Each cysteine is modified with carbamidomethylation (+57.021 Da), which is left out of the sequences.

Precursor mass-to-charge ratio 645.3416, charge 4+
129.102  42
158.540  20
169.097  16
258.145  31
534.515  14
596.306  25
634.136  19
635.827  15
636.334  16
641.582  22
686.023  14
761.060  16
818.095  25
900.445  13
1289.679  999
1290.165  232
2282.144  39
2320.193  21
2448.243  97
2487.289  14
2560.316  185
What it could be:
* YQTKTMLTPGPALKSAFPSWTPR [50%]
Measured neutral mass: 2577.337 Da
Identified fragments:
PA internal	169.097
b12-18^2+	636.334
b12	1289.679

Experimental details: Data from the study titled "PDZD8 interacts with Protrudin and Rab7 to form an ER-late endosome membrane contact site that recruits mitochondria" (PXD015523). Biological source: Homo sapiens. Conditions of this sample: strain: HCT116; material: cells; treatment: DSP crosslinking; extract: immunoprecipitation, on-bead tryptic digest. Enzyme: trypsin. Acquired on Q Exactive Plus. Fragment m/z values are singly charged equivalents where a charge could be assigned, and as recorded otherwise.